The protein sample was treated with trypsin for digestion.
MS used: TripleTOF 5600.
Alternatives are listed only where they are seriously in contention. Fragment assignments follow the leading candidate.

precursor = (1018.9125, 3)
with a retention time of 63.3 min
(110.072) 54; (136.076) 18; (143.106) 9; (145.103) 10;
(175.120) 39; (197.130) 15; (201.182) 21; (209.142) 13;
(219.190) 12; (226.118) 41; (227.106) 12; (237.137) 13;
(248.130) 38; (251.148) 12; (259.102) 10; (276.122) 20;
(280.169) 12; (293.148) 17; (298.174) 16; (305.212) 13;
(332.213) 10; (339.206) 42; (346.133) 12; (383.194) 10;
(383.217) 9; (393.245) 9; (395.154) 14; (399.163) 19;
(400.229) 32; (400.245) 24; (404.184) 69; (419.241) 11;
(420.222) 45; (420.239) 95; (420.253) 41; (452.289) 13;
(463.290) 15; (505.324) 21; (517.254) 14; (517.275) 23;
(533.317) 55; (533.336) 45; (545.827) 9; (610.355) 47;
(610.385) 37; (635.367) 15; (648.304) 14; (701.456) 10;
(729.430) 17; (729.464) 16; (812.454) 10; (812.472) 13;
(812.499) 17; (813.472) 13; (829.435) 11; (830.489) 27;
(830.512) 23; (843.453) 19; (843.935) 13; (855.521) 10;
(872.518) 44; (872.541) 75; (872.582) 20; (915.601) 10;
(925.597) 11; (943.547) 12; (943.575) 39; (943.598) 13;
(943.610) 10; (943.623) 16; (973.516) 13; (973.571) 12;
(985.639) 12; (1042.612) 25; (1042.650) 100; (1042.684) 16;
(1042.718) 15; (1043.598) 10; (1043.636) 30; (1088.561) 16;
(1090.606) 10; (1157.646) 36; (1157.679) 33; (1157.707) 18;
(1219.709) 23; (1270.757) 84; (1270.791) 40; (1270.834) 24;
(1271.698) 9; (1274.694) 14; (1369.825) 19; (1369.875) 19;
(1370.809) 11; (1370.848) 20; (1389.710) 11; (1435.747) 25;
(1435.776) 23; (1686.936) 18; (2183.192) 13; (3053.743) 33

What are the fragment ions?
y1 +R = 175.120; y7 = 872.541; y9 +GI = 1042.650; y10 +D = 1157.679; y11 +I = 1270.757; y12 +V = 1369.825; b1 +[iTRAQ8plex]-D = 420.239; b2 +L = 533.317; b5 +PVT = 830.489; b6 +I = 943.575; b8 +FE = 1219.709; b10 +SE = 1435.776; b12(2+) +LH = 843.453; b17 = 2183.192; y7-NH3 = 855.521; b5-H2O = 812.472; a2 = 505.324; internal IPQ = 339.206; internal DGIP = 383.194; internal IPQL = 452.289; imm(H) = 110.072; cleaved tag = 305.212; b5-H2O M+1 = 813.472

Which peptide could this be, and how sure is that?
[iTRAQ8plex]-DLPVTIFESELHVIDGIPQLIFVR
Confidence: secure, 99%